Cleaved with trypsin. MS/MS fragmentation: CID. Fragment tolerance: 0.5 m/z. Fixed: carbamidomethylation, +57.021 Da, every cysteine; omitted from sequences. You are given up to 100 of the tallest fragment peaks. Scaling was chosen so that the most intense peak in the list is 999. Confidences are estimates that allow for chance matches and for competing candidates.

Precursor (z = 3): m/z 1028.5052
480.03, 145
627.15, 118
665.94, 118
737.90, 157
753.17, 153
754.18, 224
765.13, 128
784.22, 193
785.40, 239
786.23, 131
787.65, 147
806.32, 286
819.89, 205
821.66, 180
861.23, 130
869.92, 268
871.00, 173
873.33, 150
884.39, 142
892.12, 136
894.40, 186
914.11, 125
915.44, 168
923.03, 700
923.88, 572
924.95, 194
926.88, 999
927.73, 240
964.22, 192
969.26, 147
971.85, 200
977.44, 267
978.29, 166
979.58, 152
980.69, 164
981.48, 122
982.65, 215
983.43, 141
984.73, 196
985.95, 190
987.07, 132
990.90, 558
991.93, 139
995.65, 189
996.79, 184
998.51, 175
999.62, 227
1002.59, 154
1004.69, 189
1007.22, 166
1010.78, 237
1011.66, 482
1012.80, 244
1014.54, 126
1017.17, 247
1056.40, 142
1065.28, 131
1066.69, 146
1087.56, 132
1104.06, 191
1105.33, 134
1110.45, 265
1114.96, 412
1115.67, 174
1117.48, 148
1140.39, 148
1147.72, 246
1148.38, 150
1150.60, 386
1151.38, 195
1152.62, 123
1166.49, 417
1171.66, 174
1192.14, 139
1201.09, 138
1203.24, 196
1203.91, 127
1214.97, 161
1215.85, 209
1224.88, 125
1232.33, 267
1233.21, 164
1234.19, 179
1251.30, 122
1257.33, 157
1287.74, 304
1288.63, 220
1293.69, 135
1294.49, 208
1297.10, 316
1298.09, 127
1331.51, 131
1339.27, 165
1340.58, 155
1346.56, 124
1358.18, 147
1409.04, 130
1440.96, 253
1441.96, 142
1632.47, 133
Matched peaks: 926.88 y16^2, 990.90 y17^2, 1166.49 b21^2, 869.92 y15^2, 1110.45 y9, 1440.96 b25^2, 737.90 b13^2, 1140.39 y20^2
Leading candidate: SNQYPNTSLVQIEGVNTQEEVSWYLGK
ID confidence: fairly high, 90%
Mods: none | Molecular formula: C136H207N35O47 | Calculated monoisotopic mass: 3082.4884 Da | Precursor error: +1.8 ppm | Share of listed intensity explained: 15% | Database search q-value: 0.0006 | Precursor neutral mass: 3082.494 Da | Order not fixed by the main ion series: S1-T7, S8-V10, G14-Q18, E19-V21, S22-L25, G26-K27